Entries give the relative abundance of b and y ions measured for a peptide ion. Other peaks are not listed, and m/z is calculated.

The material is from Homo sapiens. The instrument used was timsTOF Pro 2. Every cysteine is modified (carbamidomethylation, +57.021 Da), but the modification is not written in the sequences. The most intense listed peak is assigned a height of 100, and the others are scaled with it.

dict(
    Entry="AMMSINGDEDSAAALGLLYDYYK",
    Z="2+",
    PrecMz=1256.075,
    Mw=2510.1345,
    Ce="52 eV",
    peaks={421.157: (100, "b4"), 588.266: (78, "y4"), 1218.641: (60, "y10"), 751.330: (55, "y5"), 864.414: (54, "y6"), 1034.519: (52, "y8"), 1447.747: (50, "y13"), 1477.630: (46, "b15"), 705.306: (43, "b7"), 1147.603: (35, "y9")}
)

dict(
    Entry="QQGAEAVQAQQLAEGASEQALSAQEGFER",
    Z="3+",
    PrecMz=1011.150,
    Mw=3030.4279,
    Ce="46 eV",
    peaks={1036.506: (100, "y9"), 923.422: (87, "y8"), 836.390: (43, "y7"), 684.331: (43, "b7"), 812.390: (40, "b8"), 765.353: (37, "y6"), 1011.485: (37, "b10"), 618.304: (36, "y11++"), 637.294: (34, "y5"), 1174.559: (33, "y22++"), 585.263: (32, "b6"), 946.953: (31, "y18++"), 883.427: (30, "b9"), 451.230: (27, "y3"), 514.226: (24, "b5"), 1107.543: (22, "y10"), 890.411: (21, "y17++"), 1110.530: (21, "y21++"), 1139.544: (20, "b11"), 790.371: (20, "y15++"), 1451.676: (20, "y13"), 1252.628: (19, "b12"), 1324.133: (18, "y25++"), 1235.601: (18, "y11"), 1364.644: (17, "y12"), 1522.713: (17, "y14"), 1010.982: (17, "y19++"), 1452.708: (16, "b14"), 1580.766: (16, "b16"), 1579.735: (16, "y15"), 1323.665: (15, "b13"), 726.342: (14, "y13++"), 304.162: (14, "y2"), 508.251: (13, "y4"), 1509.729: (12, "b15"), 761.860: (8, "y14++")}
)

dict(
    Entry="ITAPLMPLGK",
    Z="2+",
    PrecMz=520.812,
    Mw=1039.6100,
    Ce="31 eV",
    peaks={826.486: (100, "y8"), 658.396: (90, "y6"), 414.271: (71, "y4"), 286.176: (49, "b3"), 545.312: (49, "y5"), 927.533: (44, "y9"), 755.448: (41, "y7")}
)

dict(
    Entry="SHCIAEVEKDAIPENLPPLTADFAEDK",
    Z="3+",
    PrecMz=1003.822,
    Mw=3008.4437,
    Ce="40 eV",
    peaks={602.298: (100, "y11++"), 903.938: (61, "b16++"), 952.465: (45, "b17++"), 847.396: (38, "b15++"), 569.250: (35, "b5"), 677.327: (33, "b12++"), 1107.052: (32, "y20++"), 725.853: (32, "b13++"), 828.909: (26, "y15++"), 1203.589: (25, "y11"), 620.785: (24, "b11++"), 1000.991: (23, "b18++"), 885.451: (22, "y16++"), 385.129: (22, "b3"), 790.375: (21, "b14++"), 795.352: (21, "y7"), 1106.536: (20, "y10"), 1009.484: (19, "y9"), 896.400: (18, "y8"), 1316.673: (17, "y12"), 1353.647: (17, "b12"), 1432.176: (17, "b26++"), 1240.563: (16, "b11"), 1430.716: (16, "y13"), 1559.759: (15, "y14"), 553.772: (15, "y10++"), 797.361: (14, "b7"), 498.213: (14, "b4"), 609.288: (12, "y5"), 698.293: (11, "b6"), 1054.499: (8, "b9"), 926.404: (6, "b8"), 1450.699: (4, "b13"), 585.266: (3, "b10++")}
)

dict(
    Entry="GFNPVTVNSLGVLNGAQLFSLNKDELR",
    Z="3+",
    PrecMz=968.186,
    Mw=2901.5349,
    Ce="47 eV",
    peaks={937.510: (100, "y17++"), 681.872: (82, "y11++"), 1244.182: (70, "y23++"), 515.261: (68, "b5"), 616.309: (66, "b6"), 802.923: (59, "y14++"), 974.527: (54, "y8"), 1086.558: (48, "b11"), 1144.124: (47, "y21++"), 1194.648: (47, "y22++"), 417.246: (45, "y3"), 1037.568: (45, "y19++"), 908.999: (44, "y16++"), 715.377: (43, "b7"), 1094.590: (42, "y20++"), 916.452: (41, "b9"), 1364.719: (40, "b26++"), 288.203: (39, "y2"), 774.410: (35, "y6"), 1490.796: (16, "y13"), 1292.708: (8, "y24++")}
)

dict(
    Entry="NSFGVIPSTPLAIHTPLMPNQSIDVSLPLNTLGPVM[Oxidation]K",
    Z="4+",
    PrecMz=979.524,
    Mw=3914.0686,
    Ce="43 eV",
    peaks={618.325: (100, "b6"), 768.414: (99, "b15++"), 1085.602: (85, "y10"), 294.148: (69, "y2"), 875.466: (68, "y8"), 490.269: (60, "y4"), 505.241: (60, "b5"), 1198.686: (60, "y11"), 1044.551: (58, "b20++"), 1557.340: (53, "y29++"), 971.519: (39, "y18++")}
)

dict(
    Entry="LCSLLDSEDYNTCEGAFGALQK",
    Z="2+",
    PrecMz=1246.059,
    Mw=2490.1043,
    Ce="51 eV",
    peaks={702.349: (100, "b6"), 459.293: (71, "y4"), 275.171: (67, "y2"), 920.484: (62, "y9"), 1295.605: (51, "y12"), 791.441: (48, "y8"), 663.382: (47, "y6"), 918.424: (43, "b8"), 587.322: (42, "b5"), 1181.562: (42, "y11"), 474.238: (41, "b4"), 734.420: (39, "y7"), 789.381: (39, "b7"), 1033.451: (39, "b9"), 1573.695: (36, "y14"), 388.255: (35, "y3"), 1080.514: (34, "y10"), 1196.514: (34, "b10"), 361.154: (31, "b3"), 1458.668: (25, "y13"), 1310.557: (21, "b11"), 516.314: (20, "y5")}
)

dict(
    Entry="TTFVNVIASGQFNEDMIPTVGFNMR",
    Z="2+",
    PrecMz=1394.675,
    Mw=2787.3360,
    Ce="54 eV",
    peaks={662.351: (100, "b6"), 921.461: (83, "y8"), 420.202: (57, "y3"), 449.239: (51, "b4"), 775.435: (42, "b7"), 624.292: (34, "y5")}
)

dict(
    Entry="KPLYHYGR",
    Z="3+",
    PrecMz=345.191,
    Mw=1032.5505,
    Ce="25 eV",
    peaks={404.709: (100, "y6++"), 532.263: (88, "y4"), 695.326: (72, "y5"), 808.410: (68, "y6"), 232.140: (64, "y2"), 453.235: (49, "y7++"), 348.167: (48, "y5++"), 339.239: (42, "b3"), 395.204: (32, "y3"), 502.302: (32, "b4"), 266.635: (5, "y4++")}
)

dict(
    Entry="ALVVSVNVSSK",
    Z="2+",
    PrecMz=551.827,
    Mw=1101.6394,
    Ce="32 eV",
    peaks={819.457: (100, "y8"), 633.357: (93, "y6"), 720.389: (67, "y7"), 918.525: (60, "y9"), 534.288: (49, "y5")}
)

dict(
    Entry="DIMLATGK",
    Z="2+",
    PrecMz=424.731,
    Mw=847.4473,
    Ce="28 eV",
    peaks={620.344: (100, "y6"), 376.219: (87, "y4"), 305.182: (79, "y3"), 489.303: (72, "y5"), 229.118: (38, "b2"), 360.159: (38, "b3"), 473.243: (38, "b4"), 733.428: (33, "y7")}
)